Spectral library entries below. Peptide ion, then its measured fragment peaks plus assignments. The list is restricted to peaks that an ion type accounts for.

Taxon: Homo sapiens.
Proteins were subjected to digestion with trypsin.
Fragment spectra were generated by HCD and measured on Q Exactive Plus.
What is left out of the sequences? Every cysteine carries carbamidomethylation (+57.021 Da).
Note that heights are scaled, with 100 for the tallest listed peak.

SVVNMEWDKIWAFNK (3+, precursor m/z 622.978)
129.102,"25" = y1-H2O;
130.086,"6" = y1-NH3;
147.112,"10" = y1;
159.093,"12" = immonium W;
159.113,"100" = a2;
169.097,"2" = b2-H2O;
186.122,"2" = int(VN-CO);
187.107,"30" = b2;
214.120,"13" = int(VN);
218.095,"3" = int(NM-CO);
244.130,"4" = y2-NH3;
246.091,"7" = int(NM);
261.090,"2" = int(ME);
261.155,"13" = y2;
375.133,"2" = int(NME);
408.224,"7" = y3;
479.263,"3" = y4;
665.340,"9" = y5;
778.422,"3" = y6;
791.381,"2" = y12++;
791.884,"3" = y12++ M+1;
840.916,"7" = y13++;
906.519,"2" = y7;
1021.548,"4" = y8;
1207.620,"3" = y9;
1336.661,"3" = y10
Confidence in the match: near certain

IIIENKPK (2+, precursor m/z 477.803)
70.066,"12" = immonium P;
84.045,"4" = immonium E-H2O;
84.081,"8" = immonium K-NH3;
86.097,"100" = immonium L/I;
102.055,"2" = immonium E;
129.102,"19" = y1-H2O;
130.086,"2" = y1-NH3;
147.112,"7" = y1;
199.180,"59" = a2;
226.153,"1" = y2-H2O;
227.175,"23" = b2;
243.144,"6" = int(NK);
244.166,"4" = y2;
364.715,"1" = y6++;
421.261,"1" = y7++;
485.270,"1" = int(IENK);
486.298,"4" = y4;
597.338,"1" = y5-H2O;
615.349,"8" = y5;
728.430,"28" = y6
Confidence in the match: near certain

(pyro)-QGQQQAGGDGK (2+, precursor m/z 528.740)
84.045,"15" = a1;
84.081,"10" = immonium K-NH3;
101.071,"42" = immonium Q;
129.102,"34" = y1-H2O;
147.113,"11" = y1;
186.087,"27" = int(GQ);
204.135,"55" = y2;
269.124,"10" = a3;
297.119,"96" = b3;
314.146,"30" = int(GQQ);
376.183,"15" = y4;
408.149,"16" = b4-NH3;
425.178,"38" = b4;
433.204,"84" = y5;
504.241,"100" = y6;
536.209,"8" = b5-NH3;
553.233,"11" = b5;
614.285,"8" = y7-H2O;
615.270,"29" = y7-NH3;
624.270,"9" = b6;
632.295,"26" = y7;
743.326,"10" = y8-NH3
Confidence in the match: near certain